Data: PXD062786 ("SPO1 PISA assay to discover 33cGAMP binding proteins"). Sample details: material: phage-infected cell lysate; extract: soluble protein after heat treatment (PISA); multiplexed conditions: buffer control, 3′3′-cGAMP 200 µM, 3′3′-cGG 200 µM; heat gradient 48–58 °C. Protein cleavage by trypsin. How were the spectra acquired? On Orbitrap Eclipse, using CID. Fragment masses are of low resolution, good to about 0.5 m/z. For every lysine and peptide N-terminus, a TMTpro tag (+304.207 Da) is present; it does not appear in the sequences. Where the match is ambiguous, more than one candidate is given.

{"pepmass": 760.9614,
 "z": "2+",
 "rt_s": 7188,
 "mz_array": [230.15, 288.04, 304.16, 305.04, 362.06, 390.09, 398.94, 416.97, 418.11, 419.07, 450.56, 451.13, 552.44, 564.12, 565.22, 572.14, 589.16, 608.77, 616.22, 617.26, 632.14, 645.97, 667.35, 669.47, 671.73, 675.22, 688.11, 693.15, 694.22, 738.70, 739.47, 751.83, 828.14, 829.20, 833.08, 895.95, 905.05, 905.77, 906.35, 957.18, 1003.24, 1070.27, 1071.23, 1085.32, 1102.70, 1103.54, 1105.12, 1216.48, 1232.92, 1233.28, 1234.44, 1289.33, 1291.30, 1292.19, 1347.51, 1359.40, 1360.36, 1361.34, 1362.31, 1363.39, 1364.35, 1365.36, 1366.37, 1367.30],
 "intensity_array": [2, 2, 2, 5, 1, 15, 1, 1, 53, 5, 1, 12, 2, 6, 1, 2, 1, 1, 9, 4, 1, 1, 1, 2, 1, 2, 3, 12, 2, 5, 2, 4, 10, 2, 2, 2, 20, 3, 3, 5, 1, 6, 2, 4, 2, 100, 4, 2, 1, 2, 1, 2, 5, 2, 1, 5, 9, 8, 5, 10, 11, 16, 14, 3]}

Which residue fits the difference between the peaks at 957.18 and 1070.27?
The step is 113.09; leucine or isoleucine (L/I) has residue mass 113.08 and matches it.

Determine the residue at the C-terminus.
K, lysine.

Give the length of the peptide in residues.
Peptide length = 8 residues.

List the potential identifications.
LPTPDEIK [fairly high, 95%]

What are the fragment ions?
y1 451.13, y2 564.12, y3 693.15, y5 905.05, y7 1103.54, b1 418.11, b3 616.22, b5 828.14, b6 957.18, b7 1070.27, y7-H2O 1085.32, a1 390.09, p-H2O++ 751.83, b1 13C 419.07, y2 13C 565.22, b3 13C 617.26, y3 13C 694.22, b5 13C 829.20, b7 13C 1071.23

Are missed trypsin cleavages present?
Zero missed sites.